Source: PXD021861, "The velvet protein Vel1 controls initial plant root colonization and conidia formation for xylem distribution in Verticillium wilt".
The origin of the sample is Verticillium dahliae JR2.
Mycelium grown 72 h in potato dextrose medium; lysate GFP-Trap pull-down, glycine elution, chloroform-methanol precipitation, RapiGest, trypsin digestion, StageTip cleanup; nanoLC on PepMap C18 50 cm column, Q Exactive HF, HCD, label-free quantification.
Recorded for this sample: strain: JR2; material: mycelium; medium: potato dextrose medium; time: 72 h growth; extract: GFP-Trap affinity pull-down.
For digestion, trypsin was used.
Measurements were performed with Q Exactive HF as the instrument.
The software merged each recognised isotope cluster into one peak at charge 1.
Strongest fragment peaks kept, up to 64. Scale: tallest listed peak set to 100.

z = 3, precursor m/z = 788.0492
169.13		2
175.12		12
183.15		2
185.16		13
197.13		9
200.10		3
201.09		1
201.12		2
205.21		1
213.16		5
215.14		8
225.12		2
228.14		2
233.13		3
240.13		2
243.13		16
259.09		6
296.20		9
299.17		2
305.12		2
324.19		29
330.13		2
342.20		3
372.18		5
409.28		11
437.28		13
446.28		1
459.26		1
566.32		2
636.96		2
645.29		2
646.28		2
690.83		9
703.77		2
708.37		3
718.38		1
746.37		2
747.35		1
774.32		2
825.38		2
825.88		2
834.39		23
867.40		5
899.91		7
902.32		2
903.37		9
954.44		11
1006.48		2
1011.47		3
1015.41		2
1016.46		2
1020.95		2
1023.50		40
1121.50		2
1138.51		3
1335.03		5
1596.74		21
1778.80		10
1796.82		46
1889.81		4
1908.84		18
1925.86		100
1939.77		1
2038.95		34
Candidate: (pyro)-QIVIEEASENKDWETFRER
Match probability: 99%
Modified residues: cyclisation to pyroglutamate on the N-terminus
Monoisotopic mass: 2361.1237 Da
Error: +0.9 ppm
Share of listed intensity explained: 86%
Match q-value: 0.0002
Precursor neutral mass: 2361.126 Da
Identified fragments:
mz,ion
175.12,y1
185.16,internal IV-CO
197.13,a2
201.09,internal EA
213.16,internal IV
215.14,internal IE-CO
225.12,b2
243.13,internal IE
259.09,internal EE
296.20,a3
324.19,b3
342.20,internal VIE
372.18,internal IEE
409.28,a4
437.28,b4
566.32,b5
690.83,y10^2+
708.37,y5
825.38,y13-H2O^2+
825.88,y13-NH3^2+
834.39,y13^2+
954.44,y15-H2O^2+
1006.48,y7-NH3
1011.47,y16-NH3^2+
1023.50,y7
1121.50,y8-NH3
1596.74,y12
1778.80,y14-H2O
1796.82,y14
1908.84,y15-NH3
1925.86,y15
2038.95,y16